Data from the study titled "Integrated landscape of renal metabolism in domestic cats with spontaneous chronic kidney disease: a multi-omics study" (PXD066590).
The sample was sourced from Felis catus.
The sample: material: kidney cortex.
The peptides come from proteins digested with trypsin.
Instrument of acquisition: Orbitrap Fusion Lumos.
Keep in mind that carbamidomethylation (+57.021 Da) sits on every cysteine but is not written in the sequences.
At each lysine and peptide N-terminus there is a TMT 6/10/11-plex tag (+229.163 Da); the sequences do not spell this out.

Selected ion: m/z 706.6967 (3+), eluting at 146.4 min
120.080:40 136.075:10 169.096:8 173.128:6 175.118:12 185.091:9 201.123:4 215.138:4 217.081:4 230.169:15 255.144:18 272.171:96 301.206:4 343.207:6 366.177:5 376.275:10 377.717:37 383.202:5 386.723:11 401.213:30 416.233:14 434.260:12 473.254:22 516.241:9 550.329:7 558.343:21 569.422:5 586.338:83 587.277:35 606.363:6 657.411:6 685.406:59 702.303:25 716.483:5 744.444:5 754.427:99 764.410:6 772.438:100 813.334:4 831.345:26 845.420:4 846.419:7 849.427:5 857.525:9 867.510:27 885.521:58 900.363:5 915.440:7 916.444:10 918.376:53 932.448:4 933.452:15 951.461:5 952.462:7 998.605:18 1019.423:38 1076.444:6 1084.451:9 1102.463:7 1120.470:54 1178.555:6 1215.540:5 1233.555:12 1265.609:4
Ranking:
- ADGLVSLLTTSEDADEPR - 99%
Modifications: only the fixed ones
Formula: C86[13C]4H149N22[15N]O35
Precursor error: -0.4 ppm
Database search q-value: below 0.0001
Source protein: Galactokinase 1 (GALK1, A0ABI8ADP9)
Protein positions: 222-239
Species: Felis catus
Order taken from the database: none
Peak labels:
m/z 173.128: int SL-28
m/z 175.118: y1
m/z 201.123: int SL
m/z 215.138: int LT
m/z 217.081: int SE
m/z 230.169: cleaved tag
m/z 255.144: y2-17
m/z 272.171: y2
m/z 301.206: b1
m/z 383.202: y3-18
m/z 401.213: y3
m/z 416.233: b2
m/z 473.254: b3
m/z 516.241: y4
m/z 558.343: a4
m/z 586.338: b4
m/z 587.277: y5
m/z 657.411: a5
m/z 685.406: b5
m/z 702.303: y6
m/z 744.444: a6
m/z 754.427: b6-18
m/z 772.438: b6
m/z 813.334: y7-18
m/z 831.345: y7
m/z 857.525: a7
m/z 867.510: b7-18
m/z 885.521: b7
m/z 900.363: y8-18
m/z 918.376: y8
m/z 998.605: b8
m/z 1019.423: y9
m/z 1102.463: y10-18
m/z 1120.470: y10
m/z 1215.540: y11-18
m/z 1233.555: y11